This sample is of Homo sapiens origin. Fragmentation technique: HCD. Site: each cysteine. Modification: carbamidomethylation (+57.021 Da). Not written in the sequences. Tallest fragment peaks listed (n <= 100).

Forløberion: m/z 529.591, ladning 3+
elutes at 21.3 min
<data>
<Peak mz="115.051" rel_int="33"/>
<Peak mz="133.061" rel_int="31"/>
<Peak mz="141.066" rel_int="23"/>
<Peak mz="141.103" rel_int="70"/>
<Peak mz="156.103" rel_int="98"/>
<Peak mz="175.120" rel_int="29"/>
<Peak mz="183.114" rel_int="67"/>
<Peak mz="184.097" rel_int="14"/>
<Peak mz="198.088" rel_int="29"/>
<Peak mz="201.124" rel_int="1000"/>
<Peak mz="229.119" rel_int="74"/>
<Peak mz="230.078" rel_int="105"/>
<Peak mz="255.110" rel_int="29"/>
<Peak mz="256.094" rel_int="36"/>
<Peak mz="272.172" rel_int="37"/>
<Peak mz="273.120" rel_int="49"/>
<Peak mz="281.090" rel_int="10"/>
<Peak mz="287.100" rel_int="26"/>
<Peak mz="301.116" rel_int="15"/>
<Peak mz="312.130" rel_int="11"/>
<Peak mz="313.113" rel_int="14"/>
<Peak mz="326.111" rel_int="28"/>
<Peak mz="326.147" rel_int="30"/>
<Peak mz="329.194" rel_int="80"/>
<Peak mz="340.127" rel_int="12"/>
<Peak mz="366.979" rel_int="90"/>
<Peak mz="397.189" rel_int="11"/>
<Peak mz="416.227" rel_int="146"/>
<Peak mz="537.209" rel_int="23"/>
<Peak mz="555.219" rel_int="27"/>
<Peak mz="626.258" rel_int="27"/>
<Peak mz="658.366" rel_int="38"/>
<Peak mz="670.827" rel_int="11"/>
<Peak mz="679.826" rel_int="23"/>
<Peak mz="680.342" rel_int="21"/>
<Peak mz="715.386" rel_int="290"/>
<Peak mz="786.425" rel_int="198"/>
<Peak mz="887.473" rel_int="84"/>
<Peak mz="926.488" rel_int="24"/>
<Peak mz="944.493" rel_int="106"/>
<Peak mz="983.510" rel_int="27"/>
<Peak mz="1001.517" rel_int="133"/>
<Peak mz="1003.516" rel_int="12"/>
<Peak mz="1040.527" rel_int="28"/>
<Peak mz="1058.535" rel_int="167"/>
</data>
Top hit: DIGGDAGGGTAGKSGPRN [very high]
Modified residues: none
Elemental formula: C62H103N23O26
Backbone bonds with an ion: 9 of 17
Protein: E3 ubiquitin-protein ligase MARCHF9 (MARCHF9, Q86YJ5)
Location: 269-286
Measured neutral mass: 1585.751 Da
Residues whose order the peaks leave open: D1-I2, G3-A6, K13-R17
Peak labels:
- 133.061: y1
- 658.366: y6
- 715.386: y7
- 786.425: y8
- 887.473: y9
- 944.493: y10
- 1001.517: y11
- 1058.535: y12
- 679.826: y16(2+)
- 229.119: b2
- 115.051: y1-H2O
- 926.488: y10-H2O
- 983.510: y11-H2O
- 1040.527: y12-H2O
- 670.827: y16-H2O(2+)
- 201.124: a2
- 230.078: GGD internal
- 273.120: GGGT internal
- 301.116: GGDA internal